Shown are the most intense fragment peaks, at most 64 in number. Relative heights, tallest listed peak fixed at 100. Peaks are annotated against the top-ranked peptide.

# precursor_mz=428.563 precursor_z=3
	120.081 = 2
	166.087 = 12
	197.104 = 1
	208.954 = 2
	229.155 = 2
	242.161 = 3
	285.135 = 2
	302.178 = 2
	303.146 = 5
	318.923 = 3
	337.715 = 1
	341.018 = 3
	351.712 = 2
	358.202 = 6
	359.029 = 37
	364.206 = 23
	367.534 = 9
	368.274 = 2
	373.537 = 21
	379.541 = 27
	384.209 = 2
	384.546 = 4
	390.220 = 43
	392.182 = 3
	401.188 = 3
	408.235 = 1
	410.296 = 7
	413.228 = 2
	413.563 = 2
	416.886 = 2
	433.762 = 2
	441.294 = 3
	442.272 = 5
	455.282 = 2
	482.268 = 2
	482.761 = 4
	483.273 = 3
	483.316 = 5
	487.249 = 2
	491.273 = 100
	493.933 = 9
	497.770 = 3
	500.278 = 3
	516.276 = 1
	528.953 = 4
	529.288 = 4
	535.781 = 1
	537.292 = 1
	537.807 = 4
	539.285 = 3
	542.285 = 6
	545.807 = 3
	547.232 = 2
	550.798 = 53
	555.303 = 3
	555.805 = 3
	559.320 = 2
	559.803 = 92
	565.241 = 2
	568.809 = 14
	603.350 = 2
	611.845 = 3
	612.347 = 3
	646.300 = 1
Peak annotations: 166.09 [y1 +F] | 303.15 [y2 +H] | 565.24 [y4 +FD] | 401.19 [y6(2+) +HV] | 535.78 [y8(2+) +IR] | 483.32 [b4] | 242.16 [b4(2+)] | 433.76 [b7(2+) +HVF] | 491.27 [b8(2+) +D] | 559.80 [b9(2+) +H] | 285.14 [y2-H2O] | 547.23 [y4-H2O] | 646.30 [y5-H2O] | 392.18 [y6-H2O(2+)] | 197.10 [b2-NH3] | 603.35 [b5-NH3] | 302.18 [b5-NH3(2+)] | 351.71 [b6-NH3(2+)] | 482.27 [b8-H2O(2+)] | 482.76 [b8-NH3(2+)] | 550.80 [b9-H2O(2+)] | 120.08 [immonium F]
Peptide call: GRIRHVFDHF
Confidence: confident, 99%
Formula: C59H86N20O13 | Calculated mass: 1282.6683 Da | Backbone bonds with an ion: 6 of 9 | Stretches of unproven order: G1-R2, I3-R4, H5-V6

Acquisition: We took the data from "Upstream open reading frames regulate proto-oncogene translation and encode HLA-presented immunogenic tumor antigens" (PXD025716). The sample under study is from Homo sapiens. Proteolytic digestion was not part of the sample preparation. Peptide fragmentation: CID.